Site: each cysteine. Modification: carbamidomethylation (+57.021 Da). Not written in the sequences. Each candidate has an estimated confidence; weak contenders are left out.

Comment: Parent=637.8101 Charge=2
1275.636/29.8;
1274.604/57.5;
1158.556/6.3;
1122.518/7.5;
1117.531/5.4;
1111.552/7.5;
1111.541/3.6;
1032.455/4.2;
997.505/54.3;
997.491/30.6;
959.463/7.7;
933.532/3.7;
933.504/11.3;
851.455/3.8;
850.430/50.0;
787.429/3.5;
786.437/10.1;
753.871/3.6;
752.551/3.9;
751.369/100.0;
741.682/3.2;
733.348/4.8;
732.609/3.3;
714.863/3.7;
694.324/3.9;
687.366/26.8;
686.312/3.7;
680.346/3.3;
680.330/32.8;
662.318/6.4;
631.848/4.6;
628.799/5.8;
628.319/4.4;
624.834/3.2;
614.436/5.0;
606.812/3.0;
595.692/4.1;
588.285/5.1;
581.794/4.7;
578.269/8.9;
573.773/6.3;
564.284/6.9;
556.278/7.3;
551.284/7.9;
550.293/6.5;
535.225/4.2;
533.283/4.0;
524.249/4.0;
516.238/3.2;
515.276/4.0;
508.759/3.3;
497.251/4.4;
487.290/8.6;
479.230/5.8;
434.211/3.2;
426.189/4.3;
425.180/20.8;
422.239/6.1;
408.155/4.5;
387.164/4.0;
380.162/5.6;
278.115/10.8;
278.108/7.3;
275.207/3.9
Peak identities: 275.207 is y2, 278.115 is b2, 408.155 is b3-NH3, 422.239 is y3, 425.180 is b3, 487.290 is y4-CH4SO, 524.249 is b4, 533.283 is y4-H2O, 551.284 is y4, 556.278 is y9^2, 578.269 is b5-NH3, 628.799 is p-H2O^2, 662.318 is y5-H2O, 680.330 is y5, 687.366 is y6-CH4SO, 733.348 is y6-H2O, 751.369 is y6, 786.437 is y7-CH4SO, 850.430 is y7, 933.504 is y8-CH4SO, 997.505 is y8, 1111.541 is y9, 1274.604 is p
Peptide matches:
  YNFVAEEM(+15.99)KK [0.99]
Mods: oxidation on M8 | Calculated mass: 1273.6013 Da | Explained intensity: 65% | Backbone bonds with an ion: 8 of 9 | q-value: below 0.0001 | Residues whose order the peaks leave open: none

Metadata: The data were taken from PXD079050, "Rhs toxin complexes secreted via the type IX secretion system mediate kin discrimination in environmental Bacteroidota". The sample comes from Chryseobacterium nematophagum. The sample: material: culture supernatant (secreted proteins); time: overnight culture; extract: TCA precipitation. Digest: trypsin. The instrument in this experiment was timsTOF HT.